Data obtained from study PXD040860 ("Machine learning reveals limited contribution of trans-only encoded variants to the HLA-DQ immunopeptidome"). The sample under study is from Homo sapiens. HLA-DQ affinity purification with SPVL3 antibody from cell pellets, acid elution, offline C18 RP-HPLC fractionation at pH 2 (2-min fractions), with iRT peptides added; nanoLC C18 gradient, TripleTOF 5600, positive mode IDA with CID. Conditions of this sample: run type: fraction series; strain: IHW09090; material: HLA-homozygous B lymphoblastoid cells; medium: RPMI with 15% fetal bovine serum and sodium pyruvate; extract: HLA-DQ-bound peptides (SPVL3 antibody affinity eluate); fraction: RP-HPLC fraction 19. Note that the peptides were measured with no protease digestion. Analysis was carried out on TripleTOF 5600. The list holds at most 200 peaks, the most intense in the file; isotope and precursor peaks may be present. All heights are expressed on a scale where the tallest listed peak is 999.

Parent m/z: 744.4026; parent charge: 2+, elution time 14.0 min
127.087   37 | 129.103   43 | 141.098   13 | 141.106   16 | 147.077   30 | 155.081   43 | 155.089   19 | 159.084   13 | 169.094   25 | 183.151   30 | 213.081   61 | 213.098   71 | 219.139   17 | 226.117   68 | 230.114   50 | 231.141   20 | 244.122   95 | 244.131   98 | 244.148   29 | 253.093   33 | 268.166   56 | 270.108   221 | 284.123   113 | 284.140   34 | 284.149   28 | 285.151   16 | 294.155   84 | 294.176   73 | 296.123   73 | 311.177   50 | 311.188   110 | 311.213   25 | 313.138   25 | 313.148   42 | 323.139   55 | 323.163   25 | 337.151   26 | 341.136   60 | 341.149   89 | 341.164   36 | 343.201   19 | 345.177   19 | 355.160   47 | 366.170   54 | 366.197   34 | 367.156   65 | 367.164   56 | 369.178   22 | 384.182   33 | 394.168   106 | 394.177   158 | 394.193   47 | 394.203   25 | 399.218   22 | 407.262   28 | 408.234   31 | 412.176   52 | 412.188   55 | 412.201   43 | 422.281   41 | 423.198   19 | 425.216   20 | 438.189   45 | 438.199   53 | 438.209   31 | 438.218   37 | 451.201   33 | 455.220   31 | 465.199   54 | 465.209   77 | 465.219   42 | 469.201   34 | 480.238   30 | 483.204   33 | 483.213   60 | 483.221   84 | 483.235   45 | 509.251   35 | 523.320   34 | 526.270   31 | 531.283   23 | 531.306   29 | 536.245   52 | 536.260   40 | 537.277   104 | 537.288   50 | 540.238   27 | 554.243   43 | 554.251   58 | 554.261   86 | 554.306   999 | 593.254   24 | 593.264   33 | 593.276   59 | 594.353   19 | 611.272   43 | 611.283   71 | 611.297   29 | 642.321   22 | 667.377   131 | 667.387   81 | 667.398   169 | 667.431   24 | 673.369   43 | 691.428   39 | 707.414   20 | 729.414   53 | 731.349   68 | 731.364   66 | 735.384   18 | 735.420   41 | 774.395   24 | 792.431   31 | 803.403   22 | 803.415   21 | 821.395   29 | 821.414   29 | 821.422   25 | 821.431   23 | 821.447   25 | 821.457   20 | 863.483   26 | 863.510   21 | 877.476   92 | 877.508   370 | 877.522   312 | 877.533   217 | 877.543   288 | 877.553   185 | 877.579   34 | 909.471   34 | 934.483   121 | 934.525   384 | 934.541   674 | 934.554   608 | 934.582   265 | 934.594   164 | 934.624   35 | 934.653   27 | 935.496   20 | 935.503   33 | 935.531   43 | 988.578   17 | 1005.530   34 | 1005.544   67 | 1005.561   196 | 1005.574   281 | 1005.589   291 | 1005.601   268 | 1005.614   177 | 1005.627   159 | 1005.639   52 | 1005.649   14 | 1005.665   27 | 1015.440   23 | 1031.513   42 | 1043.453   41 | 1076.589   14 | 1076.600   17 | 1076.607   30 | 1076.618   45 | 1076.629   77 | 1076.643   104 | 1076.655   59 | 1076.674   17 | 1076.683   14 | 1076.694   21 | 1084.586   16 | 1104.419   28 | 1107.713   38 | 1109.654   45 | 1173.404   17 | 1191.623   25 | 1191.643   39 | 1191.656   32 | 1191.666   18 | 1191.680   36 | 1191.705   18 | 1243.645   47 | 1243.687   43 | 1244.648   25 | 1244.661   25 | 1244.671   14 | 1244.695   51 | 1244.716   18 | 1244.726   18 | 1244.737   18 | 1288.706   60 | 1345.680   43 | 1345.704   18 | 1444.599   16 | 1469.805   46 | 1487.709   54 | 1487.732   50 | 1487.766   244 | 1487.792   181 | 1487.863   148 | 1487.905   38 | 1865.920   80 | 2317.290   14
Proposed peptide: AAGPDAAGPLLPGRPQ [very strong]
Modified residues: none
Error: +1.0 ppm
Matched intensity: 31%
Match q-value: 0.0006
Protein: Carboxypeptidase D (CPD, O75976)
Location: 116-131
Measured neutral mass: 1486.791 Da
Stretches of unproven order: P9-L10, P12-R14
Fragment matches: 147.077 y1, 244.131 y2, 554.306 y5, 667.387 y6, 877.522 y8, 934.541 y9, 1005.589 y10, 1076.618 y11, 1191.643 y12, 1288.706 y13, 1345.704 y14, 673.369 y14++, 412.188 b5, 483.221 b6, 554.261 b7, 611.283 b8, 821.414 b10, 934.483 b11, 1244.695 b14, 537.277 y5-NH3, 988.578 y10-NH3, 394.168 b5-H2O, 465.209 b6-H2O, 536.245 b7-H2O, 593.276 b8-H2O, 803.403 b10-H2O, 1487.792 p, 268.166 int(GPL), 270.108 int(GPD), 284.123 int(PDA), 341.149 int(AGPD), 355.160 int(PDAA), 408.234 int(PGRP)